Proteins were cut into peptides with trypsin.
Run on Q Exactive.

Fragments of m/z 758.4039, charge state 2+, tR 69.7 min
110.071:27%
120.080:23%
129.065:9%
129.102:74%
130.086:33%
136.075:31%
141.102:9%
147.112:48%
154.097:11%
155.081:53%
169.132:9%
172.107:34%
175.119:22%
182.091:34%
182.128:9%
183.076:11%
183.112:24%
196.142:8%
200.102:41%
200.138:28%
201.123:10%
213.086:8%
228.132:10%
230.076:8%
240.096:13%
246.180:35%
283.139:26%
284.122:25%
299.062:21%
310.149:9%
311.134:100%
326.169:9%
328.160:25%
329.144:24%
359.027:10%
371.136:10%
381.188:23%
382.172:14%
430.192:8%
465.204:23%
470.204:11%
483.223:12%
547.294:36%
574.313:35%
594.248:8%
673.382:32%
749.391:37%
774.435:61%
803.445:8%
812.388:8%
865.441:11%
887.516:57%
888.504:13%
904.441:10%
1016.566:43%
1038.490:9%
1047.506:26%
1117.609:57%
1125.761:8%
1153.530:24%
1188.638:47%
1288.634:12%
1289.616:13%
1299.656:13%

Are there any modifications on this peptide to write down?
No, there is none to report.

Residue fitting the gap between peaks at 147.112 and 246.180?
The peaks are 99.068 apart, matching valine (V) with residue mass 99.068.

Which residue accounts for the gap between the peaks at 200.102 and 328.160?
The observed gap, 128.058, agrees with the residue mass of glutamine (Q), 128.059.

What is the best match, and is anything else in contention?
QAQATELTVNDVVK - very high

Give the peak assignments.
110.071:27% n/a
120.080:23% n/a
129.065:9% n/a
129.102:74% y1-H2O
130.086:33% y1-NH3
136.075:31% n/a
141.102:9% n/a
147.112:48% y1
154.097:11% n/a
155.081:53% n/a
169.132:9% n/a
172.107:34% a2
175.119:22% n/a
182.091:34% b2-H2O
182.128:9% n/a
183.076:11% b2-NH3
183.112:24% internal TV-H2O
196.142:8% n/a
200.102:41% b2
200.138:28% n/a
201.123:10% internal TV
213.086:8% n/a
228.132:10% n/a
230.076:8% internal ND
240.096:13% n/a
246.180:35% y2
283.139:26% n/a
284.122:25% n/a
299.062:21% n/a
310.149:9% b3-H2O
311.134:100% b3-NH3
326.169:9% n/a
328.160:25% b3
329.144:24% internal VND
359.027:10% n/a
371.136:10% n/a
381.188:23% b4-H2O
382.172:14% b4-NH3
430.192:8% internal QATE
465.204:23% n/a
470.204:11% n/a
483.223:12% b5-NH3
547.294:36% n/a
574.313:35% y5
594.248:8% n/a
673.382:32% y6
749.391:37% precursor-H2O++
774.435:61% y7
803.445:8% n/a
812.388:8% n/a
865.441:11% n/a
887.516:57% y8
888.504:13% n/a
904.441:10% n/a
1016.566:43% y9
1038.490:9% n/a
1047.506:26% n/a
1117.609:57% y10
1125.761:8% n/a
1153.530:24% b11-H2O
1188.638:47% y11
1288.634:12% n/a
1289.616:13% n/a
1299.656:13% y12-NH3

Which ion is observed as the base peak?
m/z 311.134 corresponds to b3-NH3, i.e. the first 3 residues (QAQ), charge 1+ after loss of ammonia.